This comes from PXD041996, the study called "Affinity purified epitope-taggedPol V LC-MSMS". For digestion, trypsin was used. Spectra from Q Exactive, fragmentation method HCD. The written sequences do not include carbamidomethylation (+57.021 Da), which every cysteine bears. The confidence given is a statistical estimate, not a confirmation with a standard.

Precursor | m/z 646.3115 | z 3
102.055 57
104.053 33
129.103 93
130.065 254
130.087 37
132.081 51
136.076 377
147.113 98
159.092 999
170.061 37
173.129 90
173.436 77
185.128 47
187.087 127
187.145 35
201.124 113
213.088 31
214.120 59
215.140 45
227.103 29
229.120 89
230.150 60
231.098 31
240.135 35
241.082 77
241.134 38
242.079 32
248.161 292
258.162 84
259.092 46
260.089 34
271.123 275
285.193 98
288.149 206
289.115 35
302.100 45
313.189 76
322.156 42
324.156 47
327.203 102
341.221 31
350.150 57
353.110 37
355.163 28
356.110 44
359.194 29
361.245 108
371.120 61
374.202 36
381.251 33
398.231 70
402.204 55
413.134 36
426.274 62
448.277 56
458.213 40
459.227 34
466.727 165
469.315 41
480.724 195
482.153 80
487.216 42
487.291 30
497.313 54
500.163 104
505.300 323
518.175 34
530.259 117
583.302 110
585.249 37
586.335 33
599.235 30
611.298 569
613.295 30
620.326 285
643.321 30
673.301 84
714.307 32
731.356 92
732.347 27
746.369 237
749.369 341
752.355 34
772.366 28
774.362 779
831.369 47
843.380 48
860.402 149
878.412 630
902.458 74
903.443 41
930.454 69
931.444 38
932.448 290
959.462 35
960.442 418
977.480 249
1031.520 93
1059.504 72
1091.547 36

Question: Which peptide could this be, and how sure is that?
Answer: MRPPEYWVEEDGSITK - 99%

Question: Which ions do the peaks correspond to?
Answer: 159.092 [immonium W] | 774.362 [b6] | 878.412 [y8] | 611.298 [b5] | 960.442 [b7] | 136.076 [immonium Y] | 749.369 [y7] | 505.300 [y5] | 248.161 [y2] | 932.448 [a7] | 620.326 [y6] | 271.123 [b2-NH3] | 977.480 [y9] | 746.369 [a6] | 288.149 [b2] | 480.724 [b7 2+] | 860.402 [y8-H2O] | 530.259 [b8 2+] | 201.124 [int. SI] | 583.302 [a5] | 361.245 [y3] | 147.113 [y1] | 1031.520 [a8] | 129.103 [y1-H2O] | 731.356 [y7-H2O] | 173.129 [int. SI-CO] | 229.120 [int. VE] | 673.301 [int. PPEYW] | 241.082 [int. EE-H2O] | 1059.504 [b8] | 230.150 [y2-H2O] | 102.055 [immonium E] | 350.150 [int. YW] | 448.277 [y4] | 324.156 [int. PPE] | 259.092 [int. EE] | 215.140 [int. IT] | 302.100 [int. EDG] | 322.156 [int. YW-CO] | 487.216 [int. PPEY] | 903.443 [y15 2+] | 130.087 [y1-NH3] | 959.462 [y9-H2O] | 187.145 [int. IT-CO] | 260.089 [int. DGS] | 104.053 [immonium M] | 242.079 [int. DGS-H2O] | 231.098 [int. EE-CO] | 487.291 [y5-H2O] | 359.194 [int. GSIT] | 227.103 [int. PE] | 772.366 [int. PPEYWV] | 732.347 [y7-NH3]

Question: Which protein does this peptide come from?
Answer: Diaminopimelate decarboxylase 1, chloroplastic (LYSA1, Q949X7), residues 452 to 467 (not unique: other genes encoding it, 5).

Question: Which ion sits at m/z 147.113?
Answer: The peak at m/z 147.113 is y1: the last residue (K), charge 1+.

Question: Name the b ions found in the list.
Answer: b2, b5, b6, b7 and b8.